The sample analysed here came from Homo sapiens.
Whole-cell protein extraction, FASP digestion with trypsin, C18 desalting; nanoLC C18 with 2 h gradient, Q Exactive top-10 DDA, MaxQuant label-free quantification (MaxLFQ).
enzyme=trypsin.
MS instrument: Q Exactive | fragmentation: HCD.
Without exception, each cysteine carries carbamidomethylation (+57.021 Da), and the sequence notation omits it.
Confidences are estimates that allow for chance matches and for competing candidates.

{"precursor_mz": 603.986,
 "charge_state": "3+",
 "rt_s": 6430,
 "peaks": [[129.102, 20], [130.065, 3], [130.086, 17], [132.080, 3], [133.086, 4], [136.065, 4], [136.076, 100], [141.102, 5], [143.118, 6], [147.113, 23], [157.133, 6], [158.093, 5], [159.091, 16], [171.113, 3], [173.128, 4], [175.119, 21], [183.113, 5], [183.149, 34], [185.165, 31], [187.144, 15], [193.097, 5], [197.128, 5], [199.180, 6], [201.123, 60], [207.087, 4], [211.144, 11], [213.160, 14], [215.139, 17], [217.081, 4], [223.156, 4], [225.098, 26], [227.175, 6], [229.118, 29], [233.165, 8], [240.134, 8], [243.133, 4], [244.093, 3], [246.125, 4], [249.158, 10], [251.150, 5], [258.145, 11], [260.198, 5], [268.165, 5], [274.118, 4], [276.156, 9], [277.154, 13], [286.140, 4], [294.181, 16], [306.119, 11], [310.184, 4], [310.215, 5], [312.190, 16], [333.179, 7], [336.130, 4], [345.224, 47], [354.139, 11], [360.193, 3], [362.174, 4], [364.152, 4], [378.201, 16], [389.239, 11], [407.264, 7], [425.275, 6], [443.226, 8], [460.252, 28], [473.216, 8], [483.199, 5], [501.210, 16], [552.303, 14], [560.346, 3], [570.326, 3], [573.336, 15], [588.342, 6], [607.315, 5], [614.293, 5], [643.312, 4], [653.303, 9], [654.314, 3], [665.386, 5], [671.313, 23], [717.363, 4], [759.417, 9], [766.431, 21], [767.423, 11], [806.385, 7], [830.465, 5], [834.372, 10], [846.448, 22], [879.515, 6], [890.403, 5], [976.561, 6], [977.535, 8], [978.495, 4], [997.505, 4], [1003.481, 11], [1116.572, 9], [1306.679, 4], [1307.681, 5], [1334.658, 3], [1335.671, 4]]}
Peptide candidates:
  HSQ[Deamidated]FIGYPITLYLEK	moderate
  HSQ[Deamidated]FLGYPITLYLEK	very weak
Leucine and isoleucine cannot be told apart here.
Measured neutral mass: 1808.936 Da
Peak labels (best match): y_1-H2O (129.102) | y_1-NH3 (130.086) | imm. Y (136.076) | y_1 (147.113) | b_2-H2O (207.087) | b_2 (225.098) | y_2-H2O (258.145) | y_2 (276.156) | internal PIT-H2O (294.181) | internal PIT (312.190) | b_3-H2O (336.130) | b_3 (354.139) | internal TLY-H2O (360.193) | internal SQ[Deamidated]F (364.152) | internal TLY (378.201) | y_3 (389.239) | internal PITL (425.275) | a_4 (473.216) | b_4-H2O (483.199) | b_4 (501.210) | y_4 (552.303) | y_9^2+ (570.326) | internal PITLY (588.342) | b_5 (614.293) | b_6-H2O (653.303) | y_5 (665.386) | b_6 (671.313) | y_6 (766.431) | a_7 (806.385) | b_7 (834.372) | y_7 (879.515) | y_8 (976.561)